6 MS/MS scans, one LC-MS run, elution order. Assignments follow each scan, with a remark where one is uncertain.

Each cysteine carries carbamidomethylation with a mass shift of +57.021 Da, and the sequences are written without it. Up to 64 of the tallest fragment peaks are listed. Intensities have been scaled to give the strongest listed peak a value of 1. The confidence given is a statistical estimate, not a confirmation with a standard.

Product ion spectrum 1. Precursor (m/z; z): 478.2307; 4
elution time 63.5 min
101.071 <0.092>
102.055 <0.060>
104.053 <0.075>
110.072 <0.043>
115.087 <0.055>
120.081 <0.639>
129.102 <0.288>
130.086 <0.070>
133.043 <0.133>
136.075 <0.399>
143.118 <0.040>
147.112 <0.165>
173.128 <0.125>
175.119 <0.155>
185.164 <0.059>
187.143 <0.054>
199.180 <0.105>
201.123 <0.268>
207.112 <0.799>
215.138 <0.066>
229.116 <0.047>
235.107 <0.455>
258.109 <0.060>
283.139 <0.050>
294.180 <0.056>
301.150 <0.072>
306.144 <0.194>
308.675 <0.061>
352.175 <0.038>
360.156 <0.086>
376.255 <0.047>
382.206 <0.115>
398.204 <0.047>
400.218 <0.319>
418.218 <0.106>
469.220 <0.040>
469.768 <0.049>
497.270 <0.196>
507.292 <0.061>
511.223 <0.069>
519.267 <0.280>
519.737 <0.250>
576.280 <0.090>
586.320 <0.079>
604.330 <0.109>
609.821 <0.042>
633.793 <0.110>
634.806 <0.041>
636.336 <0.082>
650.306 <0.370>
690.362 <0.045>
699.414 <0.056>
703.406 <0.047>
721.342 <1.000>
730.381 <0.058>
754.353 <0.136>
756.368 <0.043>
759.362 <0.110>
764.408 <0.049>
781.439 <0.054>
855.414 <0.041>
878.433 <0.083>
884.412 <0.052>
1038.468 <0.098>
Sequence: N(deam)GKVPFDICNQEMTKK 98%
Calculated monoisotopic mass: 1908.9074 Da
Error: -7.1 ppm
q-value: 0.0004
What each peak is:
101.071 <0.092> imm(Q)
102.055 <0.060> imm(E)
104.053 <0.075> imm(M)
110.072 <0.043> none
115.087 <0.055> none
120.081 <0.639> imm(F)
129.102 <0.288> y1-H2O
130.086 <0.070> y1-NH3
133.043 <0.133> imm(C(cam))
136.075 <0.399> none
143.118 <0.040> none
147.112 <0.165> y1
173.128 <0.125> none
175.119 <0.155> none
185.164 <0.059> none
187.143 <0.054> none
199.180 <0.105> none
201.123 <0.268> none
207.112 <0.799> none
215.138 <0.066> none
229.116 <0.047> none
235.107 <0.455> none
258.109 <0.060> none
283.139 <0.050> b3-H2O
294.180 <0.056> none
301.150 <0.072> b3
306.144 <0.194> none
308.675 <0.061> none
352.175 <0.038> none
360.156 <0.086> PFD internal
376.255 <0.047> y3
382.206 <0.115> b4-H2O
398.204 <0.047> none
400.218 <0.319> b4
418.218 <0.106> none
469.220 <0.040> none
469.768 <0.049> none
497.270 <0.196> b5
507.292 <0.061> y4
511.223 <0.069> y8-NH3^2
519.267 <0.280> none
519.737 <0.250> y8^2
576.280 <0.090> y9^2
586.320 <0.079> none
604.330 <0.109> none
609.821 <0.042> none
633.793 <0.110> y10^2
634.806 <0.041> none
636.336 <0.082> y5
650.306 <0.370> none
690.362 <0.045> none
699.414 <0.056> none
703.406 <0.047> none
721.342 <1.000> none
730.381 <0.058> none
754.353 <0.136> none
756.368 <0.043> none
759.362 <0.110> b7
764.408 <0.049> none
781.439 <0.054> none
855.414 <0.041> none
878.433 <0.083> y7
884.412 <0.052> none
1038.468 <0.098> y8

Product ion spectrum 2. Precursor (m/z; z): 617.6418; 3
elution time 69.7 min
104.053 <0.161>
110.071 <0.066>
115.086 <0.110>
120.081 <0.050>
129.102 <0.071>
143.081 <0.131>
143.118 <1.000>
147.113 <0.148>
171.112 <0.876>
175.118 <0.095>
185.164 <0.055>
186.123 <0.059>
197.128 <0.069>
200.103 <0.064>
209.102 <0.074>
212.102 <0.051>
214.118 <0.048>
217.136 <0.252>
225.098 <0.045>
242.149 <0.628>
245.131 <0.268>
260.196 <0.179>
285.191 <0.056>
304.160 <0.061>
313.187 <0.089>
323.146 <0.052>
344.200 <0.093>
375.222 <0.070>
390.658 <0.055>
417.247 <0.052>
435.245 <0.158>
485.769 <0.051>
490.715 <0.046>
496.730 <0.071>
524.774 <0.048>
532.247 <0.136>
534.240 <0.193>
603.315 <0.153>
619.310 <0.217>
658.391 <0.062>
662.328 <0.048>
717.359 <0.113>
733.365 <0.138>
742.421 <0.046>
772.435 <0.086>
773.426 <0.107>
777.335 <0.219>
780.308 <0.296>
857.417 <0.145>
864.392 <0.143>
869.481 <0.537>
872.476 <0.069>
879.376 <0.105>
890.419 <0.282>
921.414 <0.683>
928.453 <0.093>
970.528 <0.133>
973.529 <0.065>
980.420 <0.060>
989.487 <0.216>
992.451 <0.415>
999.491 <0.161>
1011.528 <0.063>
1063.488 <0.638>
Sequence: HAGGPNMDVTPNQIIER selected as M+2 99%
Calculated monoisotopic mass: 1847.8948 Da
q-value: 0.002
What each peak is:
104.053 <0.161> imm(M)
110.071 <0.066> imm(H)
115.086 <0.110> none
120.081 <0.050> none
129.102 <0.071> none
143.081 <0.131> none
143.118 <1.000> none
147.113 <0.148> none
171.112 <0.876> none
175.118 <0.095> y1
185.164 <0.055> none
186.123 <0.059> none
197.128 <0.069> none
200.103 <0.064> none
209.102 <0.074> b2
212.102 <0.051> GGP internal
214.118 <0.048> none
217.136 <0.252> none
225.098 <0.045> none
242.149 <0.628> none
245.131 <0.268> none
260.196 <0.179> none
285.191 <0.056> none
304.160 <0.061> y2
313.187 <0.089> none
323.146 <0.052> b4
344.200 <0.093> none
375.222 <0.070> none
390.658 <0.055> b8^2
417.247 <0.052> y3
435.245 <0.158> y7^2
485.769 <0.051> y8^2
490.715 <0.046> b10^2
496.730 <0.071> none
524.774 <0.048> none
532.247 <0.136> none
534.240 <0.193> b6
603.315 <0.153> none
619.310 <0.217> none
658.391 <0.062> y5
662.328 <0.048> none
717.359 <0.113> none
733.365 <0.138> none
742.421 <0.046> none
772.435 <0.086> y6
773.426 <0.107> none
777.335 <0.219> none
780.308 <0.296> b8
857.417 <0.145> none
864.392 <0.143> none
869.481 <0.537> y7
872.476 <0.069> none
879.376 <0.105> b9
890.419 <0.282> none
921.414 <0.683> none
928.453 <0.093> none
970.528 <0.133> y8
973.529 <0.065> none
980.420 <0.060> b10
989.487 <0.216> none
992.451 <0.415> none
999.491 <0.161> none
1011.528 <0.063> none
1063.488 <0.638> none

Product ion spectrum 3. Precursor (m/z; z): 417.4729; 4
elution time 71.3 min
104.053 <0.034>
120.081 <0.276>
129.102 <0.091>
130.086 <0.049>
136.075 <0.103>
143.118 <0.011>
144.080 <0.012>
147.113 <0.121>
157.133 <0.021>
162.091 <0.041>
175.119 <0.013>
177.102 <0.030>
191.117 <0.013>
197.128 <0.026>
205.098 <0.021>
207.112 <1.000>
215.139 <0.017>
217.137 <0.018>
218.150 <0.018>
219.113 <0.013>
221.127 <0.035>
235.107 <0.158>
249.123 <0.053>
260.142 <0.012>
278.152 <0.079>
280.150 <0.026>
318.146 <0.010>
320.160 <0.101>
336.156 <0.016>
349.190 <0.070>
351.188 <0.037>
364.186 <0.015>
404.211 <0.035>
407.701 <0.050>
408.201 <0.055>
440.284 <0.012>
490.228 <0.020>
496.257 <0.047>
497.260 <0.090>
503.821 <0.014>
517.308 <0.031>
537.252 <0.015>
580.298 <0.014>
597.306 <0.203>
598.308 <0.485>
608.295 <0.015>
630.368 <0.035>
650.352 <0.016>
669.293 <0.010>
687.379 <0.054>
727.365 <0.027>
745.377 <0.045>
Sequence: ITSGMIRKWNMMAK 80%; alternatively another sequence or form 20%
What each peak is:
104.053 <0.034> imm(M)
120.081 <0.276> none
129.102 <0.091> y1-H2O
130.086 <0.049> y1-NH3
136.075 <0.103> none
143.118 <0.011> none
144.080 <0.012> none
147.113 <0.121> y1
157.133 <0.021> none
162.091 <0.041> none
175.119 <0.013> none
177.102 <0.030> none
191.117 <0.013> none
197.128 <0.026> b2-H2O
205.098 <0.021> none
207.112 <1.000> none
215.139 <0.017> b2
217.137 <0.018> none
218.150 <0.018> y2
219.113 <0.013> none
221.127 <0.035> none
235.107 <0.158> none
249.123 <0.053> none
260.142 <0.012> none
278.152 <0.079> none
280.150 <0.026> none
318.146 <0.010> none
320.160 <0.101> none
336.156 <0.016> none
349.190 <0.070> y3
351.188 <0.037> none
364.186 <0.015> none
404.211 <0.035> none
407.701 <0.050> none
408.201 <0.055> none
440.284 <0.012> none
490.228 <0.020> b5
496.257 <0.047> none
497.260 <0.090> none
503.821 <0.014> none
517.308 <0.031> none
537.252 <0.015> none
580.298 <0.014> none
597.306 <0.203> none
598.308 <0.485> none
608.295 <0.015> none
630.368 <0.035> none
650.352 <0.016> none
669.293 <0.010> none
687.379 <0.054> none
727.365 <0.027> none
745.377 <0.045> none

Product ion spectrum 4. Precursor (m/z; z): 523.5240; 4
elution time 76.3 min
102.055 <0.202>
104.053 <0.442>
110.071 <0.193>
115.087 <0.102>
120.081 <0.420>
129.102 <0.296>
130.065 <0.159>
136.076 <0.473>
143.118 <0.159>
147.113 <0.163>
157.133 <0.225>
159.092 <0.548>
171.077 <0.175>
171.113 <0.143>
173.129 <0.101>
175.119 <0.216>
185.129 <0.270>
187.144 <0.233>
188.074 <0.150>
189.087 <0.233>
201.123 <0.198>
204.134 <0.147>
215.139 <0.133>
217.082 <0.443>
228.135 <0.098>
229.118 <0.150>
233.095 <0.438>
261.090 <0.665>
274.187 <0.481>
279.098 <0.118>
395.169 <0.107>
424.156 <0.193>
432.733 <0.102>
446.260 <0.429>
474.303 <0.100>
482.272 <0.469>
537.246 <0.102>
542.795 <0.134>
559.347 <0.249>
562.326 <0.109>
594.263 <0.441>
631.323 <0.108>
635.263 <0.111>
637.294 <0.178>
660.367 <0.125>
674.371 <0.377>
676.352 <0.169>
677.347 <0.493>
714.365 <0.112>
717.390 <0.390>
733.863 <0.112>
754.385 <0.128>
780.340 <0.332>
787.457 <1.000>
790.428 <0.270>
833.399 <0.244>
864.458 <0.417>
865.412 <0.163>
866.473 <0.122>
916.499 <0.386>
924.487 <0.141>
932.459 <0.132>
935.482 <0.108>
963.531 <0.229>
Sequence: EHQIEIDYVPGQLNVAHK selected as M+1 55%; alternatively another sequence or form 45%
What each peak is:
102.055 <0.202> a1
104.053 <0.442> none
110.071 <0.193> imm(H)
115.087 <0.102> none
120.081 <0.420> none
129.102 <0.296> y1-H2O
130.065 <0.159> none
136.076 <0.473> imm(Y)
143.118 <0.159> none
147.113 <0.163> y1
157.133 <0.225> none
159.092 <0.548> none
171.077 <0.175> none
171.113 <0.143> none
173.129 <0.101> none
175.119 <0.216> none
185.129 <0.270> none
187.144 <0.233> none
188.074 <0.150> none
189.087 <0.233> none
201.123 <0.198> none
204.134 <0.147> none
215.139 <0.133> none
217.082 <0.443> none
228.135 <0.098> none
229.118 <0.150> none
233.095 <0.438> none
261.090 <0.665> none
274.187 <0.481> none
279.098 <0.118> none
395.169 <0.107> b3
424.156 <0.193> none
432.733 <0.102> none
446.260 <0.429> none
474.303 <0.100> none
482.272 <0.469> y9^2
537.246 <0.102> none
542.795 <0.134> none
559.347 <0.249> none
562.326 <0.109> none
594.263 <0.441> none
631.323 <0.108> none
635.263 <0.111> none
637.294 <0.178> b5
660.367 <0.125> none
674.371 <0.377> none
676.352 <0.169> none
677.347 <0.493> none
714.365 <0.112> none
717.390 <0.390> none
733.863 <0.112> none
754.385 <0.128> none
780.340 <0.332> none
787.457 <1.000> none
790.428 <0.270> none
833.399 <0.244> none
864.458 <0.417> none
865.412 <0.163> b7
866.473 <0.122> y8
916.499 <0.386> none
924.487 <0.141> none
932.459 <0.132> none
935.482 <0.108> none
963.531 <0.229> y9

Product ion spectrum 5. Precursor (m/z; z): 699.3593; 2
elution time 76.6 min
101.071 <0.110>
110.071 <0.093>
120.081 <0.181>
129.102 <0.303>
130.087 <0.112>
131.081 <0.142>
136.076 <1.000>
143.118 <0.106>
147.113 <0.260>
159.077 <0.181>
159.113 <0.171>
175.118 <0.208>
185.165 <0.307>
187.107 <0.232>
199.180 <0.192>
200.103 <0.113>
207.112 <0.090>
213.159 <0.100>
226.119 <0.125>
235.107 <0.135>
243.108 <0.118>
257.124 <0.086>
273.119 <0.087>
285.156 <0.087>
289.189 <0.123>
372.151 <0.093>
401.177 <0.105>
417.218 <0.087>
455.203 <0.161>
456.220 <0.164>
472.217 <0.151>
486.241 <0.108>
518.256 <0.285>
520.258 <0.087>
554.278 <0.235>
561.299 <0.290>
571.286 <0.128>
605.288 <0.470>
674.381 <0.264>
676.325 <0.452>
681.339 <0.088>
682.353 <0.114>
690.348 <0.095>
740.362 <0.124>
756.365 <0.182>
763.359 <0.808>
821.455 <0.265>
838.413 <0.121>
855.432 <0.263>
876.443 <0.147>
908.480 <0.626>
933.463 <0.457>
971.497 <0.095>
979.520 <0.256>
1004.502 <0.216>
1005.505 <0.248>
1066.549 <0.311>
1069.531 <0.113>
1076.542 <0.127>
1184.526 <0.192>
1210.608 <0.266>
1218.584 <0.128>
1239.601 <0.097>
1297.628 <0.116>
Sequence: VSGSSASFLSEAVR selected as M+1 99%
Calculated monoisotopic mass: 1395.6994 Da
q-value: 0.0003
What each peak is:
101.071 <0.110> none
110.071 <0.093> none
120.081 <0.181> imm(F)
129.102 <0.303> none
130.087 <0.112> none
131.081 <0.142> none
136.076 <1.000> none
143.118 <0.106> none
147.113 <0.260> none
159.077 <0.181> none
159.113 <0.171> a2
175.118 <0.208> y1
185.165 <0.307> none
187.107 <0.232> b2
199.180 <0.192> none
200.103 <0.113> none
207.112 <0.090> none
213.159 <0.100> none
226.119 <0.125> b3-H2O
235.107 <0.135> none
243.108 <0.118> none
257.124 <0.086> none
273.119 <0.087> none
285.156 <0.087> none
289.189 <0.123> none
372.151 <0.093> none
401.177 <0.105> none
417.218 <0.087> none
455.203 <0.161> none
456.220 <0.164> none
472.217 <0.151> none
486.241 <0.108> none
518.256 <0.285> none
520.258 <0.087> none
554.278 <0.235> none
561.299 <0.290> y5
571.286 <0.128> none
605.288 <0.470> none
674.381 <0.264> y6
676.325 <0.452> none
681.339 <0.088> none
682.353 <0.114> none
690.348 <0.095> p-NH3^2
740.362 <0.124> none
756.365 <0.182> none
763.359 <0.808> none
821.455 <0.265> y7
838.413 <0.121> none
855.432 <0.263> none
876.443 <0.147> none
908.480 <0.626> y8
933.463 <0.457> none
971.497 <0.095> none
979.520 <0.256> y9
1004.502 <0.216> none
1005.505 <0.248> none
1066.549 <0.311> y10
1069.531 <0.113> none
1076.542 <0.127> none
1184.526 <0.192> none
1210.608 <0.266> y12
1218.584 <0.128> none
1239.601 <0.097> none
1297.628 <0.116> y13

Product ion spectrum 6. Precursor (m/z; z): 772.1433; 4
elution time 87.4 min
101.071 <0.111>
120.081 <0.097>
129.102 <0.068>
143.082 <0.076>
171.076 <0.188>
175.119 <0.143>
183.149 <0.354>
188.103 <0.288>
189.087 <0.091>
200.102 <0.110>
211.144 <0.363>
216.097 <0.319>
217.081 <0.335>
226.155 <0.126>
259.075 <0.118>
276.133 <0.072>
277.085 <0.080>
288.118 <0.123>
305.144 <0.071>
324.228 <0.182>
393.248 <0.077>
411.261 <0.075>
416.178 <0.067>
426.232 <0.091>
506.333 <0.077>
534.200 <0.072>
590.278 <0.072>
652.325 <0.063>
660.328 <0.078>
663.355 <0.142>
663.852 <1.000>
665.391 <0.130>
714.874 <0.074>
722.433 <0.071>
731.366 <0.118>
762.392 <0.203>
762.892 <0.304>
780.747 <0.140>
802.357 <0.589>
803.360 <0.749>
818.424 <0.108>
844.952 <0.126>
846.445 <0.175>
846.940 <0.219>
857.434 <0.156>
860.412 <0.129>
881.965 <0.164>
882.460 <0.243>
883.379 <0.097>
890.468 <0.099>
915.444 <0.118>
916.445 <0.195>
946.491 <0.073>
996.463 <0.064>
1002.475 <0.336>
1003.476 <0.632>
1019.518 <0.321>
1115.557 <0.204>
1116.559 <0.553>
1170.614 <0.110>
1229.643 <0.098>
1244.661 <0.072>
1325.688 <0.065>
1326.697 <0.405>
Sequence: TDAQSLEPASMHKPIAYPKPDGVLTFDR selected as M+1 90%
Calculated monoisotopic mass: 3083.5386 Da
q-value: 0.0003
What each peak is:
101.071 <0.111> imm(Q)
120.081 <0.097> imm(F)
129.102 <0.068> none
143.082 <0.076> none
171.076 <0.188> none
175.119 <0.143> y1
183.149 <0.354> none
188.103 <0.288> none
189.087 <0.091> a2
200.102 <0.110> none
211.144 <0.363> none
216.097 <0.319> none
217.081 <0.335> b2
226.155 <0.126> none
259.075 <0.118> none
276.133 <0.072> none
277.085 <0.080> none
288.118 <0.123> b3
305.144 <0.071> none
324.228 <0.182> none
393.248 <0.077> none
411.261 <0.075> none
416.178 <0.067> b4
426.232 <0.091> none
506.333 <0.077> none
534.200 <0.072> none
590.278 <0.072> none
652.325 <0.063> PASMHK internal
660.328 <0.078> none
663.355 <0.142> none
663.852 <1.000> none
665.391 <0.130> none
714.874 <0.074> none
722.433 <0.071> none
731.366 <0.118> y13-NH3^2
762.392 <0.203> none
762.892 <0.304> none
780.747 <0.140> y21^3
802.357 <0.589> none
803.360 <0.749> none
818.424 <0.108> none
844.952 <0.126> y15^2
846.445 <0.175> none
846.940 <0.219> none
857.434 <0.156> none
860.412 <0.129> none
881.965 <0.164> none
882.460 <0.243> none
883.379 <0.097> none
890.468 <0.099> y24^3
915.444 <0.118> none
916.445 <0.195> none
946.491 <0.073> none
996.463 <0.064> none
1002.475 <0.336> y9-NH3
1003.476 <0.632> y9-NH3 13C
1019.518 <0.321> y9
1115.557 <0.204> none
1116.559 <0.553> none
1170.614 <0.110> y21^2
1229.643 <0.098> none
1244.661 <0.072> y11
1325.688 <0.065> none
1326.697 <0.405> y24-NH3^2

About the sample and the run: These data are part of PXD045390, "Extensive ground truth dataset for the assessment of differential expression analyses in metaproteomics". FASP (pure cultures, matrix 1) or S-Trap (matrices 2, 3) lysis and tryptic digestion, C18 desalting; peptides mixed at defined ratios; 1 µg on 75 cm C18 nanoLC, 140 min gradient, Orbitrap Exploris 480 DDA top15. Proteolysis was carried out with trypsin. Instrument used: Orbitrap Exploris 480. Fragmentation used: HCD.